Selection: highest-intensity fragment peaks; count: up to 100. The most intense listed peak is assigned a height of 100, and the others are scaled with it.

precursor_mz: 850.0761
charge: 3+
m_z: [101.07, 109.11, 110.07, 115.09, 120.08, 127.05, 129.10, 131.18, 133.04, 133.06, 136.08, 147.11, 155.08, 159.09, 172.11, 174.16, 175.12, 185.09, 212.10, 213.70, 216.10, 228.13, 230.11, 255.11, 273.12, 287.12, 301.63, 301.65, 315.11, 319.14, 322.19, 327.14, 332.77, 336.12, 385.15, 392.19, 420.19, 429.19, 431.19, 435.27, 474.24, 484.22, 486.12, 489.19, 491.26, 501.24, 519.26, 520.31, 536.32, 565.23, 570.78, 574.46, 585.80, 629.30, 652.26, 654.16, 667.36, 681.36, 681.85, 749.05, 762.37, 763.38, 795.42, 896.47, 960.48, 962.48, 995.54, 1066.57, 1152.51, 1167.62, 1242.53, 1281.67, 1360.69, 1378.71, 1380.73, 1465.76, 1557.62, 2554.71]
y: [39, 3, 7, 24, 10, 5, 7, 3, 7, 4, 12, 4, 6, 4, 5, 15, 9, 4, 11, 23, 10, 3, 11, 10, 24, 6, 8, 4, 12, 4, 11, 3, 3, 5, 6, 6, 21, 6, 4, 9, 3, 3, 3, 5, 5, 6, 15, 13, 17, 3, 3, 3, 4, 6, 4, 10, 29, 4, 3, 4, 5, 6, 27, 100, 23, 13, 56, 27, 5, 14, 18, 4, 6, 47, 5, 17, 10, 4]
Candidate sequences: {"GSQFVYGDTQSPNTAVTQMTFLR": "98%"}
Elemental formula: C111H170N30O37S | Mass error: +0.0 ppm | Matched intensity: 61% | Observed mass: 2547.206 Da | Residues the ladder does not order: G1-Q3, Y6-Q10, F21-L22
Peak labels: imm(Q) = 101.07, imm(F) = 120.08, b2-18 = 127.05, imm(Y) = 136.08, y1 = 175.12, int. SP = 185.09, int. PN = 212.10, int. SQ = 216.10, int. TQ = 230.11, b3-18 = 255.11, b3 = 273.12, int. YGD = 336.12, a4 = 392.19, b4 = 420.19, y3 = 435.27, a5 = 491.26, b5-18 = 501.24, b5 = 519.26, y4 = 536.32, y5 = 667.36, y6 = 795.42, y7 = 896.47, y8 = 995.54, y9 = 1066.57, y10 = 1167.62, y11 = 1281.67, y12 = 1378.71, y13 = 1465.76

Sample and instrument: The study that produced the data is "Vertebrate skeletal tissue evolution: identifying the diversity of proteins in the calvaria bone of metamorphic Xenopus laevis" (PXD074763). The sample analysed here came from Xenopus laevis. The sample: material: calvaria bone (frontoparietal); time: stage NF60 (metamorphic tadpole). Peptides were generated by digestion with trypsin. Source instrument: Q Exactive HF-X. Charge deconvolution was applied to those fragments whose charge was readable.